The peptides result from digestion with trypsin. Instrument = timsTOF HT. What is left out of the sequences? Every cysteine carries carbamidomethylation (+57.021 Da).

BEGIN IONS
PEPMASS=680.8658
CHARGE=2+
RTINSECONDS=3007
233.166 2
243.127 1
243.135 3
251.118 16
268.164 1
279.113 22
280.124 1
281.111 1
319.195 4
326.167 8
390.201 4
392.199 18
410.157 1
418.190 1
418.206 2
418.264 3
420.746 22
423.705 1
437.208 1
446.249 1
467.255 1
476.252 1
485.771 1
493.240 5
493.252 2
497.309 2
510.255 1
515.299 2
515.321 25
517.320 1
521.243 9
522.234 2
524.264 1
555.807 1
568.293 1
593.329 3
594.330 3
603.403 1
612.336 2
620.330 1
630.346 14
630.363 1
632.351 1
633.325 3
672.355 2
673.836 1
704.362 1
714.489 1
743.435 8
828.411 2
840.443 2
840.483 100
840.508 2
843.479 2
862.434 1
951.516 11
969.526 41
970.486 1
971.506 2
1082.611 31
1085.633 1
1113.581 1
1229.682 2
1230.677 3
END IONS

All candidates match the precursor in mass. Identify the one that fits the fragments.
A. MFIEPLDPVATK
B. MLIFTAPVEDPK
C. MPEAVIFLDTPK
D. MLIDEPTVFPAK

A, peptide MFIEPLDPVATK. Matched b and y ions stand at 14 for A, 1 for B, 1 for C and 1 for D.

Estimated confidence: confident
Assignments: 243.135 -> int IE; 251.118 -> a(2); 268.164 -> int PVA; 279.113 -> b(2); 319.195 -> y(3); 390.201 -> int FIE; 392.199 -> b(3); 418.264 -> y(4); 420.746 -> y(8)++; 476.252 -> y(9)-H2O++; 493.252 -> a(4); 497.309 -> y(5)-H2O; 515.321 -> y(5); 521.243 -> b(4); 593.329 -> int PLDPVA; 612.336 -> y(6)-H2O; 630.346 -> y(6); 672.355 -> p-NH3++; 743.435 -> y(7); 828.411 -> b(7)-H2O; 840.483 -> y(8); 951.516 -> y(9)-H2O; 969.526 -> y(9); 1082.611 -> y(10); 1113.581 -> b(10); 1229.682 -> y(11); 1230.677 -> y(11) M+1